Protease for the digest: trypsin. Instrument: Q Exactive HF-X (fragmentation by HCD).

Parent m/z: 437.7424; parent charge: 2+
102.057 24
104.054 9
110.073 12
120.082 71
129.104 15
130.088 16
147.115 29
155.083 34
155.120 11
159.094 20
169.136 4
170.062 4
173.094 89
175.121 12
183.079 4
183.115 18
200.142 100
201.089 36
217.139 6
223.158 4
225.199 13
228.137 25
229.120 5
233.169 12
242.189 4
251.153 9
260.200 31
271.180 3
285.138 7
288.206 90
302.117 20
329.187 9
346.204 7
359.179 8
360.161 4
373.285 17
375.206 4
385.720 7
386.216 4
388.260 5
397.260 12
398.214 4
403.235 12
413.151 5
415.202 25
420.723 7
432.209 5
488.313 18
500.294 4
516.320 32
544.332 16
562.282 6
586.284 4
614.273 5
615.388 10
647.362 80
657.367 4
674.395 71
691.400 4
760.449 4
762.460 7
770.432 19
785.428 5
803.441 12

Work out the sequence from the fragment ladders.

The precursor at m/z 437.7424 with charge 2+ has a neutral mass of 873.470 Da.

y ions in order from the C-terminus, measured from water plus a proton (19.018):
y1 147.115: +128.097 = K
y2 260.200: +113.085 = L/I
y3 373.285: +113.085 = L/I
y4 488.313: +115.028 = D
y5 674.395: +186.082 = W
y6 803.441: +129.046 = E
Beyond the last y ion, up to the whole peptide (MH+): 71.04 = A

This spectrum was matched to AEWDLLK, which has a computed mass of 873.460 Da. Note that the steps do not separate L from I.

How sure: 0.99
Interpreted peaks:
173.094  a2
674.395  y5
201.089  b2
260.200  y2
147.115  y1
415.202  internal WDL
102.057  immonium E
159.094  immonium W
488.313  y4
373.285  y3
130.088  y1-NH3
129.104  y1-H2O
803.441  y6
329.187  y5-NH3(2+)
359.179  a3
785.428  y6-H2O
657.367  y5-NH3
242.189  y2-H2O
183.079  b2-H2O